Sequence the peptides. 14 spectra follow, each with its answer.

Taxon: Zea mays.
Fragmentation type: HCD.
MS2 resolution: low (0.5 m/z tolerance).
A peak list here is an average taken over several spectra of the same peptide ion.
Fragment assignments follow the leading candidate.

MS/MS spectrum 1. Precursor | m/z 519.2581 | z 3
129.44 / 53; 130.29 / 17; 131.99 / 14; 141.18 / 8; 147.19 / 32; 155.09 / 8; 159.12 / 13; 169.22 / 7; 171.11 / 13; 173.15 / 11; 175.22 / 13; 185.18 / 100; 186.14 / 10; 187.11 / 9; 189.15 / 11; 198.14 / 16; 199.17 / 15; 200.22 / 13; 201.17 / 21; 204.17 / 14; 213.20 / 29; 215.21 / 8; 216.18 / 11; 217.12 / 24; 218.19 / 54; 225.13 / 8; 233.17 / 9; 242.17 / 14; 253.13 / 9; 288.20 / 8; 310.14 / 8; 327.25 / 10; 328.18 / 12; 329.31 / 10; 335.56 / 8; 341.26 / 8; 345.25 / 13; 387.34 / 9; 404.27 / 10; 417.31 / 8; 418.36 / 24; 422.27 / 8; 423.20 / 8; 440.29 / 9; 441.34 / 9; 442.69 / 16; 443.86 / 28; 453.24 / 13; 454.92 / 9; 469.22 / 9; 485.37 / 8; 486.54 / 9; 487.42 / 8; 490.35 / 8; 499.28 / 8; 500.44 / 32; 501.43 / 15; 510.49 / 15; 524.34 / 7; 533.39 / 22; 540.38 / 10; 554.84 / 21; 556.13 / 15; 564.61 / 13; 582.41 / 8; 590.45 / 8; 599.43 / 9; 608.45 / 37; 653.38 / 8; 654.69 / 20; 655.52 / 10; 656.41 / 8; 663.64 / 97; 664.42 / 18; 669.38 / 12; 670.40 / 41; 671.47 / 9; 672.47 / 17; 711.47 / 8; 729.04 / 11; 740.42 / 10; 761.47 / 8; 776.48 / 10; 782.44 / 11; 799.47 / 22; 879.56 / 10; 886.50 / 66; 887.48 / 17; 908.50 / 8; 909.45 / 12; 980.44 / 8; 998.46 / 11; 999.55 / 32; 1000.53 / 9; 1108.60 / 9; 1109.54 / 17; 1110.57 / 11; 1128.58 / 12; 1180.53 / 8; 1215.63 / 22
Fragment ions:
147.19  y1
185.18  a2
201.17  y2-NH3
213.20  b2
218.19  y2
341.26  b3
418.36  y4
443.86  y8²⁺ or b8²⁺
500.44  y9²⁺
533.39  y5
540.38  b5-NH3
608.45  y11²⁺
670.40  y6 or b6
672.47  y12²⁺
729.04  y13²⁺
782.44  y7-NH3
799.47  y7
886.50  y8 or b8
999.55  y9
1000.53  y9 iso1
1128.58  y10
1215.63  y11
Likeliest peptide: VLQSELSEHDAEAK (prob. 0.99)
Share of listed intensity explained: 39%

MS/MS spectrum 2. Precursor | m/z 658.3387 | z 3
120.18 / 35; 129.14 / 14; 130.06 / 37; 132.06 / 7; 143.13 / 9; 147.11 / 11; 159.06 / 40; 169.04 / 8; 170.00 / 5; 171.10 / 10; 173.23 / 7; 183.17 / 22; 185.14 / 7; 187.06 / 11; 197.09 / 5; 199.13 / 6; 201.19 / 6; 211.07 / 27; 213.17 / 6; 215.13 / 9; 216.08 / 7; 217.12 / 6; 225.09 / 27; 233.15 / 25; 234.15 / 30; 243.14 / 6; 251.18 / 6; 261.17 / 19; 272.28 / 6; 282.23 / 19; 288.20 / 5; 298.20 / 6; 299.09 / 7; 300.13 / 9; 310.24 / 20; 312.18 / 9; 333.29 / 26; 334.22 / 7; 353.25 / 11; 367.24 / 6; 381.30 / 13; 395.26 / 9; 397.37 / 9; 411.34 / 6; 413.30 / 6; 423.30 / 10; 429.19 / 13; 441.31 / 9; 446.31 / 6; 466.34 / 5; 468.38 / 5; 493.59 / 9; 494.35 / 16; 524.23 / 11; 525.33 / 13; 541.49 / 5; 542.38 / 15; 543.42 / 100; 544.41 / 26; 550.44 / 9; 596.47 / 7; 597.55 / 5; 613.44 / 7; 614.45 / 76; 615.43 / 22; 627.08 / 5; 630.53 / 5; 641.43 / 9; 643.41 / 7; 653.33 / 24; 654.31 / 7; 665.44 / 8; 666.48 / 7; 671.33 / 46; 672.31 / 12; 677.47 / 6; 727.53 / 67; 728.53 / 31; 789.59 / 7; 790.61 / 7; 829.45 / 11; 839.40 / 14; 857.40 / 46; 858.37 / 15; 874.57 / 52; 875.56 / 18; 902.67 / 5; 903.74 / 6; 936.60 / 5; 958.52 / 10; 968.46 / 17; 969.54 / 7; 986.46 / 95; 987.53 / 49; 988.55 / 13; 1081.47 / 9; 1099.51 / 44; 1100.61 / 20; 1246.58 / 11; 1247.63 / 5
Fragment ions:
120.18  immonium F
129.14  y1-H2O
147.11  y1
159.06  immonium W
197.09  a2
225.09  b2
234.15  y2
312.18  b3
333.29  y3
423.30  b4-H2O
441.31  b4
446.31  y4
524.23  b5-H2O
542.38  b5
543.42  y5
544.41  y5 iso1
596.47  y6-H2O
614.45  y6
615.43  y6 iso1
653.33  b6-H2O
654.31  b6-H2O iso1
671.33  b6
672.31  b6 iso1
727.53  y7
728.53  y7 iso1
829.45  a7
839.40  b7-H2O
857.40  b7
858.37  b7 iso1
874.57  y8
875.56  y8 iso1
968.46  b8-H2O
969.54  b8-H2O iso1
986.46  b8
987.53  b8 iso1
1081.47  b9-H2O
1099.51  b9
1100.61  b9 iso1
1246.58  b10
1247.63  b10 iso1
Likeliest peptide: SHSETEWELFLAPLVSK (prob. 0.99)
Share of listed intensity explained: 65%

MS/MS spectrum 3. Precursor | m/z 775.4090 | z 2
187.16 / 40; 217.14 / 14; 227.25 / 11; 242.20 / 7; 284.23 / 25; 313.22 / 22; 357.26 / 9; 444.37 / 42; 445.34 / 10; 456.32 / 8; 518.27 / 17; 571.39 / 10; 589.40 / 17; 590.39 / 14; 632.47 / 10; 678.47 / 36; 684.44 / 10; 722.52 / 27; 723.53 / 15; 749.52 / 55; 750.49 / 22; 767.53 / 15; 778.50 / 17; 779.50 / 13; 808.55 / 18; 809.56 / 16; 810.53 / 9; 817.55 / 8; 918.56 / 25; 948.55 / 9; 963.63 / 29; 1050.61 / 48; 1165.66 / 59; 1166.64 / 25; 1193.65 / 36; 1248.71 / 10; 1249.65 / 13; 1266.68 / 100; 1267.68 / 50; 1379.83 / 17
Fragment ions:
217.14  y2-NH3
284.23  b3
313.22  y3-H2O
357.26  a4
444.37  y4
445.34  y4 iso1
678.47  y6
684.44  b7-H2O
749.52  y7
750.49  y7 iso1
963.63  y9
1050.61  y10
1165.66  y11
1166.64  y11 iso1
1248.71  y12-H2O
1249.65  y12-NH3
1266.68  y12
1267.68  y12 iso1
1379.83  y13
Likeliest peptide: VAITDSDVASFLPSK (prob. 0.99)
Share of listed intensity explained: 64%

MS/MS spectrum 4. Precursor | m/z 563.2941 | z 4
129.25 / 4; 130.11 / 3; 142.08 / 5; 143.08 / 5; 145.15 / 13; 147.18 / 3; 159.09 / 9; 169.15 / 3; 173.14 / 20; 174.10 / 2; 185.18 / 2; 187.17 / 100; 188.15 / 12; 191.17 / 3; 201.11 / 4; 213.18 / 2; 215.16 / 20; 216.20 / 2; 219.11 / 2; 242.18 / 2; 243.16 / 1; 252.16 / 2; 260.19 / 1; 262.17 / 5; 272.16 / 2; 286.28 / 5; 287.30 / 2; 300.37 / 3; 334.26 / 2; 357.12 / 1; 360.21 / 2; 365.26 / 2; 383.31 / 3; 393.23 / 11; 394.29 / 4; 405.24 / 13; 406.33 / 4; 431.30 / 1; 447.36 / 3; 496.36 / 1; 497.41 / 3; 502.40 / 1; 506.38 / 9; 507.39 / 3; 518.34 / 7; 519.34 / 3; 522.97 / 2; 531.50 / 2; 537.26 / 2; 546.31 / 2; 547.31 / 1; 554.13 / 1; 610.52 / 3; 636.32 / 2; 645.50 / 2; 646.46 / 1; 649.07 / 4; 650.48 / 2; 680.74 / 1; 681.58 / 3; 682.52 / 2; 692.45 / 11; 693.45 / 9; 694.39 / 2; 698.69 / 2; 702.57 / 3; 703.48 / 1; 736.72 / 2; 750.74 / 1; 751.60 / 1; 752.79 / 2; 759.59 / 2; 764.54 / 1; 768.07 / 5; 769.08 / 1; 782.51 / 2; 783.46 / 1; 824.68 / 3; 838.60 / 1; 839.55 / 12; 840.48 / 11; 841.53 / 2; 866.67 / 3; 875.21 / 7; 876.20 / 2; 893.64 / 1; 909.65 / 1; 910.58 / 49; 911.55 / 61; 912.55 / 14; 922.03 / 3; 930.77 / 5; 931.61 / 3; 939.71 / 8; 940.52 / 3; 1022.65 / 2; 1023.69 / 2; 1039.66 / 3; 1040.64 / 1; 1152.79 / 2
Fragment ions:
145.15  a2
147.18  y1
173.14  b2
187.17  b4²⁺
242.18  b3-H2O
383.31  y3
497.41  y4
506.38  y13-H2O³⁺
610.52  y5
645.50  y11²⁺
681.58  y6
682.52  y6 iso1
702.57  y12²⁺
768.07  y13²⁺
782.51  y7
783.46  y7 iso1
824.68  y14²⁺
875.21  y15²⁺
911.55  y8
912.55  y8 iso1
939.71  y16²⁺
Likeliest peptide: TASIETLMNHLQETALNHVK (prob. 0.99)
Share of listed intensity explained: 46%

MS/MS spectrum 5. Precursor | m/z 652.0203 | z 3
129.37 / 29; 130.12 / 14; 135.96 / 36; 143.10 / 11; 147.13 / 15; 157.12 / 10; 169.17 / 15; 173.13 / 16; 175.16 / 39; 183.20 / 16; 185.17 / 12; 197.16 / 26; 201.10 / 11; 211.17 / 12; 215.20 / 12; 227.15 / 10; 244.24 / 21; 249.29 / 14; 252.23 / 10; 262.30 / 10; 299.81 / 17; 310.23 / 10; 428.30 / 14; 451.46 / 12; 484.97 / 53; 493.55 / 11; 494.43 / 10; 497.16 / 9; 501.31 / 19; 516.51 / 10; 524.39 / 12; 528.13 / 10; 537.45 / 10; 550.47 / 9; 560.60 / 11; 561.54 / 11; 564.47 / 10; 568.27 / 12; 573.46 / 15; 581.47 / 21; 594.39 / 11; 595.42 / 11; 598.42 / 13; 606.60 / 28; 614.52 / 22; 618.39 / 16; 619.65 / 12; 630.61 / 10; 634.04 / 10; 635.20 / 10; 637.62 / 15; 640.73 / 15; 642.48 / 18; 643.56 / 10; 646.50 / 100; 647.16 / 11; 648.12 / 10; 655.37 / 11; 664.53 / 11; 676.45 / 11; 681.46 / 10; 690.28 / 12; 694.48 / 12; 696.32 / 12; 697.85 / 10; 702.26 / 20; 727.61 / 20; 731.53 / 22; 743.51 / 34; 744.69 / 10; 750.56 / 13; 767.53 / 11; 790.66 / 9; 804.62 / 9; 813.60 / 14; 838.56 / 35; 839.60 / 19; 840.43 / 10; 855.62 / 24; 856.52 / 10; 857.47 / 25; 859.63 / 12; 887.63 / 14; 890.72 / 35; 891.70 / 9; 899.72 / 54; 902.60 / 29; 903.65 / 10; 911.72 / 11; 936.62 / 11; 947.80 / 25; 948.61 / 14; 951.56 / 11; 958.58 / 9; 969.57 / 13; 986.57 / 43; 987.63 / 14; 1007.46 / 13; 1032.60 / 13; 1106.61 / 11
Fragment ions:
175.16  y1
227.15  b2-NH3
244.24  b2
484.97  y9²⁺
501.31  b5
524.39  y4-NH3
550.47  b10²⁺
581.47  y5-NH3
598.42  y5
606.60  y11²⁺
646.50  precursor-H2O³⁺
694.48  y6-NH3
727.61  y13²⁺
743.51  b7
744.69  b7 iso1
838.56  y8-NH3
839.60  y8-NH3 iso1
855.62  y8
856.52  y8 iso1
857.47  b8
890.72  b17²⁺
899.72  y17²⁺
986.57  b9
987.63  b9 iso1
Likeliest peptide: RSGAELENELGSIGPIRR (prob. 0.99)
Share of listed intensity explained: 40%

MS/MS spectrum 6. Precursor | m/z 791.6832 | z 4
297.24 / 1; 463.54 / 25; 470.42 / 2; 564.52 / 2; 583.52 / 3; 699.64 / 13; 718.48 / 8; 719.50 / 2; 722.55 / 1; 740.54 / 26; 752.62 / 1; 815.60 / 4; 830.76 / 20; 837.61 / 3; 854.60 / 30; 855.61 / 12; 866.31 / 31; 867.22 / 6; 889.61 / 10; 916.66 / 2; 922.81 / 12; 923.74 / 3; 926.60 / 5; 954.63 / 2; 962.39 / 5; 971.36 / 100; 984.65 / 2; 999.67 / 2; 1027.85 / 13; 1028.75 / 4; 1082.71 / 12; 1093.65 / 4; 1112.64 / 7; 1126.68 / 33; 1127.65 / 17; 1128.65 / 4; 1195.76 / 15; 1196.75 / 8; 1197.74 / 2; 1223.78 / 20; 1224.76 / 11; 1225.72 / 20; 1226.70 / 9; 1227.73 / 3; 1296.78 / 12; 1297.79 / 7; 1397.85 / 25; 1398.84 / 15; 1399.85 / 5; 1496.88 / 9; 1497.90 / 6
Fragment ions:
463.54  b8²⁺
583.52  a5
699.64  y13²⁺
718.48  y6
719.50  y6 iso1
722.55  b6-H2O
740.54  b6
830.76  y15²⁺
837.61  b7-NH3
854.60  b7
855.61  b7 iso1
866.31  y16²⁺
889.61  y25³⁺
922.81  y17²⁺
971.36  y18²⁺
1027.85  y19²⁺
1082.71  a10 or y20-H2O²⁺
1093.65  b10-NH3
1126.68  y10
1127.65  y10 iso1
1195.76  a11
1223.78  b11 or b23²⁺
1225.72  y11
1226.70  y11 iso1
1296.78  y12
1297.79  y12 iso1
1397.85  y13
1398.84  y13 iso1
1496.88  y14
1497.90  y14 iso1
Likeliest peptide: RVEILENAGQLPLAYVTAVTHGLTEIAER (prob. 0.99)
Share of listed intensity explained: 86%

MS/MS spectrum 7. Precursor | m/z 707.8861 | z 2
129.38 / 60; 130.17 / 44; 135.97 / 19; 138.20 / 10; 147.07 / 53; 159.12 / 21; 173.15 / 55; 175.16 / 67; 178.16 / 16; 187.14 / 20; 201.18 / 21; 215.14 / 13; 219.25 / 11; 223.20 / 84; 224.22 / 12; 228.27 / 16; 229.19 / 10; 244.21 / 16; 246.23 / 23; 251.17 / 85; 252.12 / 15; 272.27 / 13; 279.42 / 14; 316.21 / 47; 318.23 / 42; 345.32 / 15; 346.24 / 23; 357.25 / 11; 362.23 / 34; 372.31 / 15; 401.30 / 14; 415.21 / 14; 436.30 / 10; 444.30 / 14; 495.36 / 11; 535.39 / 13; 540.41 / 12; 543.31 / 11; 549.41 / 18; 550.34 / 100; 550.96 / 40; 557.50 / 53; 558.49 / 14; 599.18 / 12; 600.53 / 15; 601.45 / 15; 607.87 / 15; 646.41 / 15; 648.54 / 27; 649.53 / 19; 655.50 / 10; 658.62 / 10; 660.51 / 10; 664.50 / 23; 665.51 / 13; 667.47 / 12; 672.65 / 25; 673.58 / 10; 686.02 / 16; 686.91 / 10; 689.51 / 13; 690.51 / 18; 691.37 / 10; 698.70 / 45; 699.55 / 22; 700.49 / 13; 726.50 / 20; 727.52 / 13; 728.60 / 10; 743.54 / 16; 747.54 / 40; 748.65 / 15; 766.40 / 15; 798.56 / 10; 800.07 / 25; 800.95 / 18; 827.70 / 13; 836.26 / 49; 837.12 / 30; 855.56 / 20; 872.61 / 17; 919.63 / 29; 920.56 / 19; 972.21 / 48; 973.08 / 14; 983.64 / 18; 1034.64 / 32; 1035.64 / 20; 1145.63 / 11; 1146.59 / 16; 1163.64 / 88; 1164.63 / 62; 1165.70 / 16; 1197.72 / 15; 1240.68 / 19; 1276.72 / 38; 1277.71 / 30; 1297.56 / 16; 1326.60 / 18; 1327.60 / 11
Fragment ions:
173.15  a2
175.16  y1
201.18  b2
316.21  b3
372.31  y6²⁺
415.21  b4
444.30  y3
540.41  y4-NH3
543.31  b5
550.34  y9²⁺
557.50  y4
558.49  y4 iso1
607.87  y10²⁺
664.50  y11²⁺
672.65  y5
673.58  y5 iso1
698.70  precursor-H2O²⁺
726.50  y6-NH3 or b7-NH3
743.54  y6 or b7
855.56  y7-NH3
872.61  y7
1240.68  b11
Likeliest peptide: SIDVQEADILRR (prob. 0.99)
Share of listed intensity explained: 26%

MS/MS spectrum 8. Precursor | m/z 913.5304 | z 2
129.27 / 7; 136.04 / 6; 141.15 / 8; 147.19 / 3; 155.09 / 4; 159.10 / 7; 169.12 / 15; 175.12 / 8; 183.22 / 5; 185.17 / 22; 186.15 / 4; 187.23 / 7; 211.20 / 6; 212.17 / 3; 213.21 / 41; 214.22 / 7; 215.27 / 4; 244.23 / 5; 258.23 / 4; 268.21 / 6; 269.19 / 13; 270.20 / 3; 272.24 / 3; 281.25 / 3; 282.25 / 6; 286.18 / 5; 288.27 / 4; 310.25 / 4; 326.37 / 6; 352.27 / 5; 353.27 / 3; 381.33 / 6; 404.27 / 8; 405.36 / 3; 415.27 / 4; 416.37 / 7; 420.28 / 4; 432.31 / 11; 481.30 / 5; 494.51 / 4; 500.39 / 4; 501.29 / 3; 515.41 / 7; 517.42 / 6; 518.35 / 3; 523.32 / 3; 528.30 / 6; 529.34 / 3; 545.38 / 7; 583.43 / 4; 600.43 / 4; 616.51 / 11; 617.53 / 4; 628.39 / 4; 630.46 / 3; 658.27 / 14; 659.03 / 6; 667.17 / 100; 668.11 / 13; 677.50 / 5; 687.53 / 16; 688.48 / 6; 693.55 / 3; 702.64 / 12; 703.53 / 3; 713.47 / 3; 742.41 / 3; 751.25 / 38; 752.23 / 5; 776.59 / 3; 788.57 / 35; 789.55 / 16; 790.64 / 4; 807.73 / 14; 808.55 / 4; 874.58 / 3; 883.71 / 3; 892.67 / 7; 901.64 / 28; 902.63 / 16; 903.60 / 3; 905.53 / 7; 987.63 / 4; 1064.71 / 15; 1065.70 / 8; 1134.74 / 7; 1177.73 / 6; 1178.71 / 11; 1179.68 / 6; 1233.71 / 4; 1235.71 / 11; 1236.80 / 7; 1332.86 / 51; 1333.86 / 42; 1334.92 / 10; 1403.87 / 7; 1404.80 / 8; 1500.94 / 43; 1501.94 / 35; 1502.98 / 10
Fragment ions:
175.12  y1
185.17  a2
213.21  b2
288.27  y2
326.37  b3
416.37  y3
494.51  b5
515.41  y4
616.51  y5
617.53  y5 iso1
630.46  b7-H2O
667.17  y12²⁺
687.53  y6
688.48  y6 iso1
702.64  y13²⁺
751.25  y14²⁺
788.57  y7
789.55  y7 iso1
807.73  y15²⁺
883.71  y8-H2O
901.64  y8
902.63  y8 iso1
1064.71  y9
1065.70  y9 iso1
1178.71  y10
1179.68  y10 iso1
1235.71  y11
1236.80  y11 iso1
1332.86  y12
1333.86  y12 iso1
1403.87  y13
1500.94  y14
1501.94  y14 iso1
Likeliest peptide: VLLPAPGNYLTATVQLR (prob. 0.99)
Share of listed intensity explained: 63%

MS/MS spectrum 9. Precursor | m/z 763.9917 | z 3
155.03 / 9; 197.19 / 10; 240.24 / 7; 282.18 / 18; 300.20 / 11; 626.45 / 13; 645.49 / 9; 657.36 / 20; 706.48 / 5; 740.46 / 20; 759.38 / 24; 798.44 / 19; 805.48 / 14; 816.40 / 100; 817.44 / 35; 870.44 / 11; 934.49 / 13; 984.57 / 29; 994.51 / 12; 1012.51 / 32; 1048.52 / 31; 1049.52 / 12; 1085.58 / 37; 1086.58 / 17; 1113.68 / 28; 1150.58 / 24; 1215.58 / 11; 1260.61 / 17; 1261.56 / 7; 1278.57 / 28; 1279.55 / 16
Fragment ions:
197.19  a2
282.18  b3
657.36  y5
759.38  b7
798.44  b8-H2O
816.40  b8
934.49  b17²⁺
994.51  b10-H2O
1012.51  b10
1048.52  y8
1049.52  y8 iso1
1260.61  y10-H2O
1278.57  y10
1279.55  y10 iso1
Likeliest peptide: SHGFSQDGPVETDEFM[Oxidation]SFEK (prob. 0.90)
Share of listed intensity explained: 55%

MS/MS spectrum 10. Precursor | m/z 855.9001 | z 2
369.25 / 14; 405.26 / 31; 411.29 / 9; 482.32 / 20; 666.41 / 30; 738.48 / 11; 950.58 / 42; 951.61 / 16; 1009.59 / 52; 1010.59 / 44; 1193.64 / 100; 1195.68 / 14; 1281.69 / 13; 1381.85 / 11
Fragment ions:
369.25  y8²⁺
405.26  b4
666.41  y7
950.58  y10
951.61  y10 iso1
1193.64  y12
Likeliest peptide: SSETIDQVNANAGGYGK (prob. 0.90)
Share of listed intensity explained: 57%

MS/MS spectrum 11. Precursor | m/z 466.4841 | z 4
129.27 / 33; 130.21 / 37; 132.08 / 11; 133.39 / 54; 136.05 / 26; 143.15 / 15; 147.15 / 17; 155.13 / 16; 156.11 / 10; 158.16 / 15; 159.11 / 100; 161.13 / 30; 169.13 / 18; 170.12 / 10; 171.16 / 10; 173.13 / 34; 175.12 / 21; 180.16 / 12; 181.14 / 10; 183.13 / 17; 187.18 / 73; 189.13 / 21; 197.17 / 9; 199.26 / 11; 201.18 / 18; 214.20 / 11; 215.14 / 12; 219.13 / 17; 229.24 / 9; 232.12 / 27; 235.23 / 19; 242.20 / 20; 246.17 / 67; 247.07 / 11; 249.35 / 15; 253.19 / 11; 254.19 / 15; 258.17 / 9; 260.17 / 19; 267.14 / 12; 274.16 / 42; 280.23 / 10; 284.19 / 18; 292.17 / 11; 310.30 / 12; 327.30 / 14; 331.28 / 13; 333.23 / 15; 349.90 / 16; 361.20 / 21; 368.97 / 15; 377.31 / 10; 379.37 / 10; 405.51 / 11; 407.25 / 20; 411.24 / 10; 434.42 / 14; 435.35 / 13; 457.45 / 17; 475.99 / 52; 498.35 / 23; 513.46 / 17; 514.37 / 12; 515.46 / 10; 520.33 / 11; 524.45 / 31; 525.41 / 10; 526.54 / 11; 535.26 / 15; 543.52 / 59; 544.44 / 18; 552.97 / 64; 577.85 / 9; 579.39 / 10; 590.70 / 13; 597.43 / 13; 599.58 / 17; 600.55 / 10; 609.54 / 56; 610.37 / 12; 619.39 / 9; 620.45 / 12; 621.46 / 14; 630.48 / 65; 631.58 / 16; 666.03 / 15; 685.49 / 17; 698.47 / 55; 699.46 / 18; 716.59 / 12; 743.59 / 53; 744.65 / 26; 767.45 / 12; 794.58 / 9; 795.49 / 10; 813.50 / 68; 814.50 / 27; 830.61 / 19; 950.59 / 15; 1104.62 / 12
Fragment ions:
159.11  immonium W
175.12  y1
214.20  y2-H2O
232.12  y2
246.17  a2
274.16  b2
361.20  y3
457.45  b9²⁺
475.99  y8²⁺
498.35  y4
524.45  y9²⁺
552.97  y10²⁺
579.39  y5-H2O
597.43  y5
609.54  y11²⁺
666.03  y12²⁺
698.47  y6
699.46  y6 iso1
716.59  y13²⁺
795.49  y15²⁺ or y7-H2O
813.50  y7
814.50  y7 iso1
950.59  y8
1104.62  y10
Likeliest peptide: SWTGTIIGPHN[Deamidated]TVHEGR (prob. 0.99)
Share of listed intensity explained: 37%

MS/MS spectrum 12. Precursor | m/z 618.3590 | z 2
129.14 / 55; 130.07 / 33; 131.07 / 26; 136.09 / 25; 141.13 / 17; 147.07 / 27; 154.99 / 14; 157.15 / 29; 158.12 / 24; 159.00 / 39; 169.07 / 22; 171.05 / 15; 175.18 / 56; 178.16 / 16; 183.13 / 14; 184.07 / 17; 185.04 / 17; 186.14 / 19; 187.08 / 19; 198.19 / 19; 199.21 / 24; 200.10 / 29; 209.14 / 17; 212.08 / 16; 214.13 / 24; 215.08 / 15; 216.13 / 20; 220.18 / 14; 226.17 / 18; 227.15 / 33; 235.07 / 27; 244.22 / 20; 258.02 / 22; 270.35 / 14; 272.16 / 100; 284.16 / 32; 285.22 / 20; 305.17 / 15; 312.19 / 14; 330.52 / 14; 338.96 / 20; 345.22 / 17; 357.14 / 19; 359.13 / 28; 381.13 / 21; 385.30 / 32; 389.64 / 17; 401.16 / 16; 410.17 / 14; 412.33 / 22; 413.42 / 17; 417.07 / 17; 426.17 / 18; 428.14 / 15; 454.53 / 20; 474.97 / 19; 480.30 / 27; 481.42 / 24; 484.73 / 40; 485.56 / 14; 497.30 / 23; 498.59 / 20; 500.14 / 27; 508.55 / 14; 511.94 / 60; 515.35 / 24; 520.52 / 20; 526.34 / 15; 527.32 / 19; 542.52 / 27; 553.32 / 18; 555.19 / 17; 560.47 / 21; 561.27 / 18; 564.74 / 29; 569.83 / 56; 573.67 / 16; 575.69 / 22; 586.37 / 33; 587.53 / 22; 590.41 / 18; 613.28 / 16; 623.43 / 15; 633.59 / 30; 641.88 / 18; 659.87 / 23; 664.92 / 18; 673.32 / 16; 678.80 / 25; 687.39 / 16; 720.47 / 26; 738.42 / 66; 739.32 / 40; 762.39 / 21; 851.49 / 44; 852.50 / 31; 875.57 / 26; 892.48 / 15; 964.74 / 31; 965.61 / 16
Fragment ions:
129.14  y1-H2O
141.13  b2-H2O
147.07  y1
159.00  b2
244.22  a3
272.16  b3
284.16  y2
385.30  b4
480.30  y4 or b5-H2O
738.42  y7
739.32  y7 iso1
851.49  y8
852.50  y8 iso1
964.74  y9
965.61  y9 iso1
Likeliest peptide: SALLLGSNPVHK (prob. 0.99)
Share of listed intensity explained: 24%

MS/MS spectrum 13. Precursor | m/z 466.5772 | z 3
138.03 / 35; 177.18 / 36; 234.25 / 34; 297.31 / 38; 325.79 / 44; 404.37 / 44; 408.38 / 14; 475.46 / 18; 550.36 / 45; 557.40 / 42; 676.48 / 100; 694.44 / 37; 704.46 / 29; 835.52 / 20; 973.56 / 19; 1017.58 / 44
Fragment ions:
676.48  y6
704.46  b7-H2O
835.52  b8
1017.58  y9
Likeliest peptide: TAHAHGFISSLEK (prob. 0.90)
Share of listed intensity explained: 32%

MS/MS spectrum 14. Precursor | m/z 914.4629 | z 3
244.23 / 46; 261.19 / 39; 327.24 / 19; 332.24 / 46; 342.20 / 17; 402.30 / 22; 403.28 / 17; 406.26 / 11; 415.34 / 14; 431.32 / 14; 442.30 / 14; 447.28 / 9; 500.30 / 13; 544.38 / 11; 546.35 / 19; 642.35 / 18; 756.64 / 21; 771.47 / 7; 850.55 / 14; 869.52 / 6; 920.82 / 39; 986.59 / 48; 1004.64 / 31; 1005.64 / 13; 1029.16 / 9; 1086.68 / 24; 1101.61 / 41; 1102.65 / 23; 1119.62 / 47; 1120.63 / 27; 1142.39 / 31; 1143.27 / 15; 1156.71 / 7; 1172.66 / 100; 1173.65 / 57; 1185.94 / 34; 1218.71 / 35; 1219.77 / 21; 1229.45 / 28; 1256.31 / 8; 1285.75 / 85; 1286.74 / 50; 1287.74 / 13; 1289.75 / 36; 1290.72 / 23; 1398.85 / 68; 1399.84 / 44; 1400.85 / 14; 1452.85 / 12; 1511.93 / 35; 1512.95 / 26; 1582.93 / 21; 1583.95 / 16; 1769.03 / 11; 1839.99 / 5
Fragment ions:
244.23  y2
415.34  y4
431.32  a5
442.30  b5-NH3
544.38  a6
546.35  y16-H2O³⁺ or y16-NH3³⁺
756.64  y14²⁺
869.52  b18-H2O²⁺
920.82  y18²⁺
986.59  y9
1101.61  y10
1102.65  y10 iso1
1142.39  y22²⁺
1172.66  y11
1173.65  y11 iso1
1185.94  y23²⁺
1229.45  y24²⁺
1285.75  y12
1286.74  y12 iso1
1398.85  y13
1399.84  y13 iso1
1511.93  y14
1512.95  y14 iso1
1582.93  y15
1583.95  y15 iso1
1769.03  y17
1839.99  y18
Likeliest peptide: VNASSIDNTADAALLIADHSLFSGNPK (prob. 0.99)
Share of listed intensity explained: 62%